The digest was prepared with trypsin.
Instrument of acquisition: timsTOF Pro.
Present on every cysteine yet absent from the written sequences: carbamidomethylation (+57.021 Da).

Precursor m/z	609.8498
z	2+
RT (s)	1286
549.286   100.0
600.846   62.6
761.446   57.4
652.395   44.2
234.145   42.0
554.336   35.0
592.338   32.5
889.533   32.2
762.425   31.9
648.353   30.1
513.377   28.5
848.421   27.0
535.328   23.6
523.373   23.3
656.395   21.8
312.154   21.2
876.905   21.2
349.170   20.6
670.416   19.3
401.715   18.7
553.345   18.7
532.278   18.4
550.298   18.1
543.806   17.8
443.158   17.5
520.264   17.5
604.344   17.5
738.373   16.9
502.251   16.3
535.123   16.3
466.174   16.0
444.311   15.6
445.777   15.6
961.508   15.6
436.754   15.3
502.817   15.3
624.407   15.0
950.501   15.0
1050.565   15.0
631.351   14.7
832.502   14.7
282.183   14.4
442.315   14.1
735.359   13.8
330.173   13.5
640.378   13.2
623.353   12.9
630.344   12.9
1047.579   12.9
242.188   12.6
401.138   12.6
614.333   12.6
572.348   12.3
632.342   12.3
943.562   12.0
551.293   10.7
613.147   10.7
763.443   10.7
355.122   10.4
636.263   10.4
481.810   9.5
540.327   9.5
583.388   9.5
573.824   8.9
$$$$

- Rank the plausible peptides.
  ESIKLVSIDSK, probability 99%

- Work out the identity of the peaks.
  234.15 -> y_2, 349.17 -> y_3, 549.29 -> y_5, 648.35 -> y_6, 761.45 -> y_7, 889.53 -> y_8, 670.42 -> b_6, 630.34 -> y_6-H2O, 436.75 -> y_8-NH3++, 312.15 -> b_3-H2O, 652.40 -> b_6-H2O, 600.85 -> p-H2O++

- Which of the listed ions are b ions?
  b6.

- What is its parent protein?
  Filamin A (FLNA, A0AC11E040), residues 177 to 187 (shared; other genes: 3).